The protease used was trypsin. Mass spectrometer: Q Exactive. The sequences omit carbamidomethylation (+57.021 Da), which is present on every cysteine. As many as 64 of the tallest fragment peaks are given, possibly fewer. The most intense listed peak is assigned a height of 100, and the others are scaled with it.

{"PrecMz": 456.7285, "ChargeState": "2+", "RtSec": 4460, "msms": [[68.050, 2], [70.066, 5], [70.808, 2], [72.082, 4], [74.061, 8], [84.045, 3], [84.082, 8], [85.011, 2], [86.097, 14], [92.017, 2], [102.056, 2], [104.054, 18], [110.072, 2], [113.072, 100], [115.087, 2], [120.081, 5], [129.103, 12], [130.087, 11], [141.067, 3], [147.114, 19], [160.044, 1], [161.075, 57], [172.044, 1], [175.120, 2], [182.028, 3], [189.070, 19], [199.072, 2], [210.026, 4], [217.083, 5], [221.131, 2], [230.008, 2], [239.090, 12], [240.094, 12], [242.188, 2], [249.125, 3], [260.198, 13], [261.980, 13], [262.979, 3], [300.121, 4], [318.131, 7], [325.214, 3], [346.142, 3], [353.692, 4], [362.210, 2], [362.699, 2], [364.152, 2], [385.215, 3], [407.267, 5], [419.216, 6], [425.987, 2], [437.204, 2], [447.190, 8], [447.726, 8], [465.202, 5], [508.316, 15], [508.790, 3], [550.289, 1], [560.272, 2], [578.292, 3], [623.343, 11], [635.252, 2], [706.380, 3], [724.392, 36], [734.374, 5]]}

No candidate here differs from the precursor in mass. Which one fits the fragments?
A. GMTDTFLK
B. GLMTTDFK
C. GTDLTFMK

A fits best. Matches among the b and y ions: 8 for A, 1 for B and 1 for C.

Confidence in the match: 99%
Annotation: 147.114: y1; 260.198: y2; 407.267: y3; 508.316: y4; 623.343: y5; 724.392: y6; 362.699: y6++; 189.070: b2; 129.103: y1-H2O; 130.087: y1-NH3; 242.188: y2-H2O; 706.380: y6-H2O; 353.692: y6-H2O++; 419.216: y7-H2O++; 635.252: b6-H2O; 161.075: a2; 447.726: prec-H2O++; 199.072: TD-H2O internal; 217.083: TD internal; 221.131: TF-CO internal; 249.125: TF internal; 300.121: TDT-H2O internal; 318.131: TDT internal; 346.142: DTF-H2O internal; 362.210: TFL internal; 364.152: DTF internal; 465.202: TDTF internal; 74.061: immonium T; 84.082: immonium K-NH3; 86.097: immonium L/I; 104.054: immonium M; 120.081: immonium F